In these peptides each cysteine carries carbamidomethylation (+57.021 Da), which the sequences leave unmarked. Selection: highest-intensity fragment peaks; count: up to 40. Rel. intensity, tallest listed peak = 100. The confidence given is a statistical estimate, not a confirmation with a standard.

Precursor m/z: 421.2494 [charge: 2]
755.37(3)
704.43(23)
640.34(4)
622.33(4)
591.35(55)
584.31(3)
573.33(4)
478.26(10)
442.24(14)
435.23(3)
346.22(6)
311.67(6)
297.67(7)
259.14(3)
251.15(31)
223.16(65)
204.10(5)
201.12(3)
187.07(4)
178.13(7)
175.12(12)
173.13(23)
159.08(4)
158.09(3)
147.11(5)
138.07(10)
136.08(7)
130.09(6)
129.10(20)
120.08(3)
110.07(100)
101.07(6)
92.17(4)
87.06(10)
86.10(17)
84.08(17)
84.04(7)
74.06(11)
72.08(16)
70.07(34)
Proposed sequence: HIITTTR (almost certain, 98%)
PTMs: none | Chemical formula: C36H64N12O11 | Monoisotopic mass: 840.4818 Da | Mass error: +3.0 ppm | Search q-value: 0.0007 | Species: Mus musculus
Labelled peaks:
m/z 175.12: y1
m/z 478.26: y4
m/z 591.35: y5
m/z 704.43: y6
m/z 251.15: b2
m/z 158.09: y1-NH3
m/z 259.14: y2-NH3
m/z 573.33: y5-H2O
m/z 346.22: b3-H2O
m/z 223.16: a2
m/z 74.06: T immonium
m/z 86.10: L/I immonium
m/z 110.07: H immonium

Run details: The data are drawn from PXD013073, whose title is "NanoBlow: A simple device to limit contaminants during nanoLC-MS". Sample origin: Mus musculus. Sample details: material: brain tryptic digest; dose: 500 ng peptide injected. Protease for the digest: trypsin. Fragmentation was carried out by HCD, with Q Exactive as the instrument.